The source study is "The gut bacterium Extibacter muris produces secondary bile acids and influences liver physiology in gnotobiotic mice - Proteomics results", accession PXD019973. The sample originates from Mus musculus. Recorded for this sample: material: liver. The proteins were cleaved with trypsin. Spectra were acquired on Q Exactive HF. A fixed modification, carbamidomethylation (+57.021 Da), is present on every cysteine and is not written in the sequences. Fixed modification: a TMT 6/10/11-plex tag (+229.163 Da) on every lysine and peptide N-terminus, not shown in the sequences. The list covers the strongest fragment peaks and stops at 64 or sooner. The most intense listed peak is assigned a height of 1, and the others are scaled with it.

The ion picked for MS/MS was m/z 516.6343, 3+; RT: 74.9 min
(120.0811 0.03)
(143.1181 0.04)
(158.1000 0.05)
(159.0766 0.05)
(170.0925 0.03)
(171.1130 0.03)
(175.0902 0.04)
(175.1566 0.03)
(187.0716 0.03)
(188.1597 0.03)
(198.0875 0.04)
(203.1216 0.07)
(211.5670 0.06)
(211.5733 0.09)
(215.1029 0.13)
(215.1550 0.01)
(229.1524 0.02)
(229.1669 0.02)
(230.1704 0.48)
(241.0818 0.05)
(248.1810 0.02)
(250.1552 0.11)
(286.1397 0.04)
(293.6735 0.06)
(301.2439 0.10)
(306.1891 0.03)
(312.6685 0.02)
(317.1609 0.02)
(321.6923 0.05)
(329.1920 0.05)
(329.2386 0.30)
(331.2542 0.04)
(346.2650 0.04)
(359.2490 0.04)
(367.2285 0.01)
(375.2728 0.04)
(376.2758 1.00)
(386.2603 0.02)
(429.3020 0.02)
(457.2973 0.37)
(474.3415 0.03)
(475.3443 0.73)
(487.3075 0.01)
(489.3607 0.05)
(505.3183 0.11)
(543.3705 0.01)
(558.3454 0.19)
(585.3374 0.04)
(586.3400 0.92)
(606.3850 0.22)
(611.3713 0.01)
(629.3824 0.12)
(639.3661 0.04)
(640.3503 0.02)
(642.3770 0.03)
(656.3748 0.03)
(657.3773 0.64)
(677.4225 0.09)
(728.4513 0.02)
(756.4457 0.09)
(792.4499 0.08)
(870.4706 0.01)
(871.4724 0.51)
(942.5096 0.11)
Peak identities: 376.2758 is y1 | 475.3443 is y2 | 606.3850 is y3 | 677.4225 is y4 | 792.4499 is y5 | 329.2386 is b1 | 457.2973 is b2 | 586.3400 is b3 | 657.3773 is b4 | 756.4457 is b5 | 871.4724 is b6 | 942.5096 is b7 | 359.2490 is y1-NH3 | 639.3661 is b4-H2O | 640.3503 is b4-NH3 | 301.2439 is a1 | 429.3020 is a2 | 558.3454 is a3 | 629.3824 is a4 | 728.4513 is a5 | 143.1181 is internal AV-CO | 159.0766 is internal DA-CO | 171.1130 is internal AV | 187.0716 is internal DA | 215.1029 is internal VD | 286.1397 is internal AVD | 230.1704 is whole tag
Putative peptide: VQEAVDAMVK, near certain
Chemical formula: C62[13C]8H120N14[15N]2O20S | Error: +1.0 ppm | Explained intensity: 82% | Bonds covered: 9 of 9 | Protein: Protein FAM136A (Fam136a, Q9CR98) | Residues: 9-18 | Neutral mass: 1546.881 Da | Order not fixed by the main ion series: none